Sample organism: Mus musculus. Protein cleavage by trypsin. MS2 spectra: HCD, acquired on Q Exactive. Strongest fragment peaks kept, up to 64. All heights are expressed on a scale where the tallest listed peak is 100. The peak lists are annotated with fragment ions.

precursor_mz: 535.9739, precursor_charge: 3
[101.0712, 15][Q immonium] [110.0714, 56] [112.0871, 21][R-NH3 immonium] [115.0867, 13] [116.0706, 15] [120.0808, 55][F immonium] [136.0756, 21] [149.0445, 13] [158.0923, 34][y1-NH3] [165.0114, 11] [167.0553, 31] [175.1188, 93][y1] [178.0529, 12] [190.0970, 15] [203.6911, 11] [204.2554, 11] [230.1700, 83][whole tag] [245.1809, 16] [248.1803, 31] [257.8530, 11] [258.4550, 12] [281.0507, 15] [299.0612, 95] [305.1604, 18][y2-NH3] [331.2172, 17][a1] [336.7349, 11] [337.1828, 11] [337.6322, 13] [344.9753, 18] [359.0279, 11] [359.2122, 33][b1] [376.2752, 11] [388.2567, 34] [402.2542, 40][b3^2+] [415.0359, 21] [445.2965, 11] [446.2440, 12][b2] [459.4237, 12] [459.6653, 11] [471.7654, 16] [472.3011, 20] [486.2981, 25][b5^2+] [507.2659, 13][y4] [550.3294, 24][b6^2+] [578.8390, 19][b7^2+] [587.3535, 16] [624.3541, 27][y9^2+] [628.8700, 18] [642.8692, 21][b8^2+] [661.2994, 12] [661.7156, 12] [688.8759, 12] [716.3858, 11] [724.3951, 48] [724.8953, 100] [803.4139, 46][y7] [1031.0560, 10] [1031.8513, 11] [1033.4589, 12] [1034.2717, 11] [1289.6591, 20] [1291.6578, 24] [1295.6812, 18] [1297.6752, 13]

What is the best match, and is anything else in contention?
  (+229.16)-ESK(+229.16)PAQGQFR, 99%